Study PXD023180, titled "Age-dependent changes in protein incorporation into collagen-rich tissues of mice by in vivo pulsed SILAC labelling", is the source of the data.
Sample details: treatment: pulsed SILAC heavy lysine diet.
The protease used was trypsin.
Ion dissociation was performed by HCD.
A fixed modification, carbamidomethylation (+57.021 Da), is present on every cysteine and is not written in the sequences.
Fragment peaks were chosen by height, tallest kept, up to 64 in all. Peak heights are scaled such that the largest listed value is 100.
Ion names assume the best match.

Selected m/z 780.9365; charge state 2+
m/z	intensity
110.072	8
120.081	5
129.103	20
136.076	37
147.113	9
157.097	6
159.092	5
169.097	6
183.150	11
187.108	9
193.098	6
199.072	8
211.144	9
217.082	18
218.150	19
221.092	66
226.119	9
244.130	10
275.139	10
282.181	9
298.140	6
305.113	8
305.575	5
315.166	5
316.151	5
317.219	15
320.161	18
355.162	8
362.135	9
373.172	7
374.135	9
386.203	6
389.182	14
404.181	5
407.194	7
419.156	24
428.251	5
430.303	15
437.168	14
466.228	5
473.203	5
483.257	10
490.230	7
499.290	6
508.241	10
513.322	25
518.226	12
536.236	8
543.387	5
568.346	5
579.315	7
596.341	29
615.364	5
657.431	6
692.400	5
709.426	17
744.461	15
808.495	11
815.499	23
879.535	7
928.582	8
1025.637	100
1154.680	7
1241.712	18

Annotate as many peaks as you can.
147.113 = y1 +K, 218.150 = y2 +A, 317.219 = y3 +V, 430.303 = y4 +I, 543.387 = y5 +I, 657.431 = y6 +N, 744.461 = y7 +S, 815.499 = y8 +A, 928.582 = y9 +L, 1025.637 = y10 +P, 513.322 = y10++, 1154.680 = y11 +E, 1241.712 = y12 +S, 221.092 = b2 +YG, 320.161 = b3 +V, 407.194 = b4 +S, 536.236 = b5 +E, 129.103 = y1-H2O, 389.182 = b4-H2O, 518.226 = b5-H2O, 193.098 = a2, 508.241 = a5, 157.097 = GV internal, 169.097 = VS-H2O internal, 183.150 = PL-CO internal, 187.108 = VS internal, 199.072 = SE-H2O internal, 211.144 = PL internal, 217.082 = SE internal, 226.119 = GVS-H2O internal, 244.130 = GVS internal, 282.181 = PLA internal, 298.140 = VSE-H2O internal, 315.166 = SNI internal, 316.151 = VSE internal, 373.172 = GVSE internal, 386.203 = LASN internal, 428.251 = SNII internal, 483.257 = PLASN internal, 596.341 = PLASNI internal, 136.076 = imm Y

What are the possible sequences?
YGVSEPLASNIIVAK (99%)

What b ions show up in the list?
b2, b3, b4 and b5.

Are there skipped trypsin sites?
It has none.